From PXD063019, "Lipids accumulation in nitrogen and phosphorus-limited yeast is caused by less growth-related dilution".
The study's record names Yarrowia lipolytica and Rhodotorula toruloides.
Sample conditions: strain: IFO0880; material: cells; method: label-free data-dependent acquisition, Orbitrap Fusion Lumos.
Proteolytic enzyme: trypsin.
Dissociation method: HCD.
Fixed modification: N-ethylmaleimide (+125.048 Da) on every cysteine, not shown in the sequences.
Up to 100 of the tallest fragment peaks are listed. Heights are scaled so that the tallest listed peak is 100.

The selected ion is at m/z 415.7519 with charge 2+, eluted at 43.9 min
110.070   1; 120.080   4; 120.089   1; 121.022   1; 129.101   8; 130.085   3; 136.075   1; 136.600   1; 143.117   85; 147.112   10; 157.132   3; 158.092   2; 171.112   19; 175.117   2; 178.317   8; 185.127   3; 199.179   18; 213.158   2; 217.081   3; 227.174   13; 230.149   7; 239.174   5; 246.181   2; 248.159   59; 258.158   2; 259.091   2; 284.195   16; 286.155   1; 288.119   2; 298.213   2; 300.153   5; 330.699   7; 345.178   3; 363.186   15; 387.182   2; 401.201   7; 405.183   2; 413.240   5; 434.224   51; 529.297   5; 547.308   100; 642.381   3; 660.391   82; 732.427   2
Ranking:
1) GLILADTK (almost certain, 98%)
PTMs: none
Formula: C37H67N9O12
Matched intensity: 93%
Precursor neutral mass: 829.489 Da
Order not fixed by the main ion series: G1-L2
Fragment assignments: 129.101: y1-H2O, 130.085: y1-NH3, 143.117: a2, 147.112: y1, 157.132: int. LA-CO, 171.112: b2, 185.127: int. LA, 199.179: int. LI-CO, 217.081: int. DT, 227.174: int. LI, 230.149: y2-H2O, 248.159: y2, 284.195: b3, 288.119: int. ADT, 298.213: int. ILA, 300.153: int. LAD, 330.699: y6^2, 345.178: y3-H2O, 363.186: y3, 401.201: int. LADT, 413.240: int. ILAD, 434.224: y4, 529.297: y5-H2O, 547.308: y5, 642.381: y6-H2O, 660.391: y6